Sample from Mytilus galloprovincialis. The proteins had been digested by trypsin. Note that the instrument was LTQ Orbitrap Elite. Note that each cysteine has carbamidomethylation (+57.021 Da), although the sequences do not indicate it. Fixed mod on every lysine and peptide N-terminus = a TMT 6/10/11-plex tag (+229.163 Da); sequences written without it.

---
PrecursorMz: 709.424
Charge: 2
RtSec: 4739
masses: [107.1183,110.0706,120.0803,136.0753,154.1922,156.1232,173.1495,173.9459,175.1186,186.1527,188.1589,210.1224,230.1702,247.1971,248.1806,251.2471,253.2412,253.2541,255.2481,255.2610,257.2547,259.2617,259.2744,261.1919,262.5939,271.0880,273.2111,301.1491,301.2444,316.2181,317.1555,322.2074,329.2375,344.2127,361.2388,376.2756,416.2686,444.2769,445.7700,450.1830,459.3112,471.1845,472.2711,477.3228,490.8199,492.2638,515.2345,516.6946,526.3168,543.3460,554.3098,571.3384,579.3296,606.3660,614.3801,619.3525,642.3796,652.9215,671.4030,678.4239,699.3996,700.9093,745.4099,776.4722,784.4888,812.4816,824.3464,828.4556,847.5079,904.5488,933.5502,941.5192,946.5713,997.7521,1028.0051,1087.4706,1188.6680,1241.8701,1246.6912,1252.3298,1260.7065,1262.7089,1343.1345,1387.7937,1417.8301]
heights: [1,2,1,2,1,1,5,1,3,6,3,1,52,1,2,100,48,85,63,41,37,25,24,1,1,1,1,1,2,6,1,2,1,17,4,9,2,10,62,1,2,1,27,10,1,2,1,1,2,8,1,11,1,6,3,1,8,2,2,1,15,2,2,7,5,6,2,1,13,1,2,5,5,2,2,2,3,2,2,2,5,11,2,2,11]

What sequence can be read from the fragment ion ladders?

At charge 2+, a precursor m/z of 709.424 gives a neutral mass of 1416.833 Da.

y ladder from the C-terminus, baseline water + proton = 19.018:
y1 376.2756: +357.2578 = K(+229.16)
y2 477.3228: +101.0472 = T
y3 606.3660: +129.0432 = E
y5 776.4722: +170.1062 = a gap that may be A + V, or G + L/I (this step gives no order)
y6 847.5079: +71.0357 = A
y7 946.5713: +99.0634 = V
Gap from the last y ion to MH+: 471.27 = a gap that may be N + Q, after taking off the terminal +229.16 (this step gives no order)

b ions in order from the N-terminus, measured from a proton (1.007):
b1 344.2127: +343.2054 = N with the terminal +229.16
b2 472.2711: +128.0584 = Q
b3 571.3384: +99.0673 = V
b4 642.3796: +71.0412 = A
b5 699.3996: +57.0200 = G
b6 812.4816: +113.0820 = L/I
b7 941.5192: +129.0376 = E
Whole peptide (MH+, less water) minus the last b ion: 458.31 = a gap that may be K(+229.16) + T (this step gives no order)

The peptide that matches is NQVAGIETK, with a calculated mass of 1416.834 Da. Caveat: nothing in these steps tells L from I.

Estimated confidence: 0.99
Explained peaks:
  230.1702 tag ion
  316.2181 a_1
  344.2127 b_1
  376.2756 y_1
  444.2769 a_2
  459.3112 y_2-H2O
  472.2711 b_2
  477.3228 y_2
  543.3460 a_3
  554.3098 b_3-NH3
  571.3384 b_3
  606.3660 y_3
  614.3801 a_4
  642.3796 b_4
  671.4030 a_5
  699.3996 b_5
  700.9093 precursor-NH3^2+
  776.4722 y_5
  784.4888 a_6
  812.4816 b_6
  847.5079 y_6
  941.5192 b_7
  946.5713 y_7